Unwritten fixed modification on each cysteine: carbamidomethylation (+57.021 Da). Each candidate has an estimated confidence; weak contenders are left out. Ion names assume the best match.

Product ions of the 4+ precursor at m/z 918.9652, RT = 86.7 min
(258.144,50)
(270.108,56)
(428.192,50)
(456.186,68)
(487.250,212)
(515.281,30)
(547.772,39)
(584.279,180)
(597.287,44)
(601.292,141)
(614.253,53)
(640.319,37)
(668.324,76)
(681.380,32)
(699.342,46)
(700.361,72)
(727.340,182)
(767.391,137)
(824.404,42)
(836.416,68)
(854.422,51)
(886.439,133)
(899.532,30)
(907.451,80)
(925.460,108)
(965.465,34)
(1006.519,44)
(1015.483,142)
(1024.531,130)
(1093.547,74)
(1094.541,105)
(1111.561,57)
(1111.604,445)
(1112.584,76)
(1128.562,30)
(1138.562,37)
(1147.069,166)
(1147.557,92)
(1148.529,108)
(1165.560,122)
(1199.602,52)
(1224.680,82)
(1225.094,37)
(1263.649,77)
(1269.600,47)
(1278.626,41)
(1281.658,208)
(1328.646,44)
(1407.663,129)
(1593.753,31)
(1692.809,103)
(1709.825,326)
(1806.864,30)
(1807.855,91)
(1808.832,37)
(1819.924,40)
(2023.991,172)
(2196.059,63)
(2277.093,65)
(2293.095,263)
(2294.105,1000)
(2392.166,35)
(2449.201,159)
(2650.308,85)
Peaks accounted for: 258.144 (y2-H2O+) | 270.108 (internal PGD) | 456.186 (internal PGDW) | 487.250 (y4+) | 547.772 (b11-NH3++) | 584.279 (internal PGDWK) | 597.287 (b5+) | 601.292 (y5+) | 668.324 (b6+) | 700.361 (y6+) | 767.391 (b7+) | 836.416 (b8-H2O+) | 854.422 (b8+) | 886.439 (y7+) | 907.451 (b9-H2O+) | 925.460 (b9+) | 1006.519 (b10-H2O+) | 1015.483 (y8+) | 1024.531 (b10+) | 1093.547 (b11-H2O+) | 1094.541 (b11-NH3+) | 1111.561 (b11+) | 1128.562 (y9+) | 1199.602 (y10+) | 1225.094 (y21++) | 1263.649 (b13-H2O+) | 1281.658 (b13+) | 1328.646 (y11+) | 1692.809 (y14-NH3+) | 1709.825 (y14+) | 2023.991 (y16+) | 2196.059 (y18+) | 2293.095 (y19+) | 2392.166 (y20+) | 2449.201 (y21+)
Best match: [Gln->pyro-Glu]-QKEDLAVSAVSLGVPGDWKPHFEAIEWVNPNEK [confident, 99%]
Modifications: cyclisation to pyroglutamate on the N-terminus
Formula: C168H250N42O51
Theoretical neutral mass: 3671.8260 Da
Mass error: +1.5 ppm
Matched intensity: 53%
Cleavages seen: 21 of 32
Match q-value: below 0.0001
Taxon: Sordaria macrospora
Probably co-isolated: FDVDHLPDLAQELGIR (2+, m/z 919.47): 614.253 (b5+) | 727.340 (b6+) | 899.532 (y8+) | 1111.604 (y10+)

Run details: The biological source of the sample is Sordaria macrospora. The enzyme used for digestion was trypsin.